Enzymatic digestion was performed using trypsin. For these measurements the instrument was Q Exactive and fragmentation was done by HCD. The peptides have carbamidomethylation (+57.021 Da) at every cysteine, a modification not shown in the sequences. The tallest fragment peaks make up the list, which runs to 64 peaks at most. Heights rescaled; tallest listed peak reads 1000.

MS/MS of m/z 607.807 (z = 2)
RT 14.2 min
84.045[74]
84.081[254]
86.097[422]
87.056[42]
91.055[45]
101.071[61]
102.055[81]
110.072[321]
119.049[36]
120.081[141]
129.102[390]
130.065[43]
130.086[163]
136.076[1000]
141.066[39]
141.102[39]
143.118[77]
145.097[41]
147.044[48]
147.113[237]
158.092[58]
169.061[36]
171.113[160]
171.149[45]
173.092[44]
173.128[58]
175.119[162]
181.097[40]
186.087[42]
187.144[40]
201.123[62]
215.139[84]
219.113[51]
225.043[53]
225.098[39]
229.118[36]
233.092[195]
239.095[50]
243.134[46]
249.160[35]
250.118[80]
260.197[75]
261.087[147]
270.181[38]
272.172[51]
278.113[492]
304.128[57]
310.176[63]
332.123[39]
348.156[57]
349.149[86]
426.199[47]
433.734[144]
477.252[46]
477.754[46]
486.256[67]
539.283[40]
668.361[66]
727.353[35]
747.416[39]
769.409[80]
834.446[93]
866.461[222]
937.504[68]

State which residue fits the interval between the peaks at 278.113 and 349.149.
A gap of 71.036 fits alanine (A), residue mass 71.037.

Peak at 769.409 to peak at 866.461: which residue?
Observed difference: 97.052. Matching residue: proline (P). Residue mass: 97.053.

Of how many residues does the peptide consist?
It contains 11 residues.

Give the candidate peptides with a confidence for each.
YNAPTSGTLYK
Probability: 99%

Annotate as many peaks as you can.
K-17 immonium at 84.08, L/I immonium at 86.10, N immonium at 87.06, y1-18 at 129.10, y1-17 at 130.09, Y immonium at 136.08, y1 at 147.11, internal-NA-28 at 158.09, internal-NA at 186.09, internal-TL-28 at 187.14, internal-TL at 215.14, a2 at 250.12, b2-17 at 261.09, b2 at 278.11, y2 at 310.18, b3-17 at 332.12, b3 at 349.15, y8^2 at 433.73, y6 at 668.36, y7 at 769.41, y8 at 866.46, y9 at 937.50

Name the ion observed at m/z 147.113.
The ion observed at m/z 147.113 is y1. It represents the last residue (K), charge 1+.

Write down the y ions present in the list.
y1, y2, y6, y7, y8 and y9.

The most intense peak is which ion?
That peak, m/z 136.076, is Y immonium: the immonium ion of tyrosine.

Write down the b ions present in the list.
b2 and b3.